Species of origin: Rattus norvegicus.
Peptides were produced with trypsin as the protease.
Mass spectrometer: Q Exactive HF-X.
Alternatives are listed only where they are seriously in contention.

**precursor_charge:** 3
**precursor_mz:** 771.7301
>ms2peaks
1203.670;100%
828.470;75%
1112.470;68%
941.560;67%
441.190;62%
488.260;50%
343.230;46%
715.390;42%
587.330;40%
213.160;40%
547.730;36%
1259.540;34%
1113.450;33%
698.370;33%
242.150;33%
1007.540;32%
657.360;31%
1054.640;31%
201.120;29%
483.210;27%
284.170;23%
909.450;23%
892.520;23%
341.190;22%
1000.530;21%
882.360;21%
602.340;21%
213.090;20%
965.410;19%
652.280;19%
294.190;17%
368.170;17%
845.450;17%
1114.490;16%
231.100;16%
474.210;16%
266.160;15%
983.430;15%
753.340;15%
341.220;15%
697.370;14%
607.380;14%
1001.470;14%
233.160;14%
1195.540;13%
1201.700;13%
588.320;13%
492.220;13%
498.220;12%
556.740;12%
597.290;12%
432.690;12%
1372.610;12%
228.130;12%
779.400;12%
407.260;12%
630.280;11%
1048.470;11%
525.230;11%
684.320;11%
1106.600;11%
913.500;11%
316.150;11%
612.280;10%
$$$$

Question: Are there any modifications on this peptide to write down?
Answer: Yes, as follows: oxidation on M4.

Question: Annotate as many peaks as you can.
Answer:
y2	284.17
y3	341.19
y4	488.26
y5	587.33
y6	715.39
y7	828.47
y8	941.56
y9	1054.64
y10	1201.70
b4	441.19
b6	652.28
b7	753.34
b8	882.36
b9	983.43
b9²⁺	492.22
b10	1112.47
b10²⁺	556.74
b11	1259.54
b11²⁺	630.28
b12	1372.61
y6-NH3	698.37
y11-NH3²⁺	657.36
b7-H2O²⁺	368.17
b8-H2O²⁺	432.69
b9-H2O	965.41
b9-H2O²⁺	483.21
b10-CH4SO	1048.47
b10-H2O²⁺	547.73
b11-CH4SO	1195.54
a3	266.16
int. IQ	242.15
int. IQV	341.22

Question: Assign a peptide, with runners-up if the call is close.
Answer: HGVM(ox)PNTETEFLLIQVFGHK (99%)

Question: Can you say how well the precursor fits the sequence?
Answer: Computed m/z 771.7281, giving +2.6 ppm error.